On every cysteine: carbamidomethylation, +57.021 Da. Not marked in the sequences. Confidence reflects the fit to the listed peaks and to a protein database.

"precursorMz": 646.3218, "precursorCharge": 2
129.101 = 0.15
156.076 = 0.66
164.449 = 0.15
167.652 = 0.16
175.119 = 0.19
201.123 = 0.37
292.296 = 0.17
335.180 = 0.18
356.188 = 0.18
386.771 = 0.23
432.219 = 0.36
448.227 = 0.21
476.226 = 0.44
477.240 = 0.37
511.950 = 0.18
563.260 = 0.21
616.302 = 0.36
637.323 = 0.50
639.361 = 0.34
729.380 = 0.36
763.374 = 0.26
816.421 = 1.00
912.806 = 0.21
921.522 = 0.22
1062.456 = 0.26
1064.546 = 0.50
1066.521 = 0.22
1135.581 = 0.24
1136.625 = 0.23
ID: [Gln->pyro-Glu]-QNIHSLSPQER
Assignment confidence: 99%
PTMs: cyclisation to pyroglutamate on the N-terminus
Chemical formula: C54H86N18O19
Monoisotopic mass: 1290.6317 Da
Precursor error: -2.0 ppm
Share of listed intensity explained: 54%
Protein: L-dopachrome tautomerase (DCT, P40126)
Position in protein: 128-138
Residues the ladder does not order: Q1-I3, Q9-E10
Matched peaks:
| m/z | ion |
|---|---|
| 175.119 | y1 |
| 201.123 | internal SL |
| 356.188 | y6-H2O²⁺ |
| 432.219 | y3 |
| 448.227 | a4 |
| 476.226 | b4 |
| 477.240 | y8²⁺ |
| 563.260 | b5 |
| 616.302 | y5 |
| 637.323 | parent-H2O²⁺ |
| 729.380 | y6 |
| 763.374 | b7 |
| 816.421 | y7 |

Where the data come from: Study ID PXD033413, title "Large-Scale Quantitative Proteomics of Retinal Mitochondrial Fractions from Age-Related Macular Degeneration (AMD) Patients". The sample analysed here came from Homo sapiens. The sample: material: retinal pigment epithelium, organelle-enriched fraction; clinical group: early AMD (Minnesota Grading System stage 2). Proteolysis: trypsin. Instrument: Orbitrap Fusion Lumos.